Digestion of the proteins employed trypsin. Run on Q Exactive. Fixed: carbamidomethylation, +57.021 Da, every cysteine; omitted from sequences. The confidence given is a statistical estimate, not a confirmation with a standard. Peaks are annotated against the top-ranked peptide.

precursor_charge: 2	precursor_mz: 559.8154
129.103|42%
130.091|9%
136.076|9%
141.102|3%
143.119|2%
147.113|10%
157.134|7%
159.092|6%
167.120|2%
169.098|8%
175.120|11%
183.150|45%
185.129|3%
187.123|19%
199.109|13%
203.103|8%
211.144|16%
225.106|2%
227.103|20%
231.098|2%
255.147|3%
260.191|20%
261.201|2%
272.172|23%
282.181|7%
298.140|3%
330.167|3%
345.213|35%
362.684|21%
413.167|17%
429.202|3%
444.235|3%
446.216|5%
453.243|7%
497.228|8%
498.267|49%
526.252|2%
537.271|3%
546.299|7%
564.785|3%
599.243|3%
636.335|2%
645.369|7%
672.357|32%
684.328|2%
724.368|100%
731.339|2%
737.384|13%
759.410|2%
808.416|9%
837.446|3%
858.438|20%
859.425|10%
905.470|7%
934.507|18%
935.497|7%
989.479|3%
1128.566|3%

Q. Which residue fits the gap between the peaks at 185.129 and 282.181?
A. Delta = 97.052; match: proline (P) (residue mass 97.053).

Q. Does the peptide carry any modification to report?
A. No modification to report.

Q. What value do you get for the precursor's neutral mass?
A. It comes to 1117.616 Da, via (m/z − 1.00728) × 2.

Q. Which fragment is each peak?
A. 175.120 y1, 272.172 y2, 498.267 y4, 724.368 y6, 362.684 y6^2, 837.446 y7, 934.507 y8, 185.129 b2, 282.181 b3, 255.147 y2-NH3, 167.120 b2-H2O, 157.134 a2

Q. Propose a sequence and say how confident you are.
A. LAPLPEPEPR
Assignment confidence: confident, 99%
Other candidates: n/a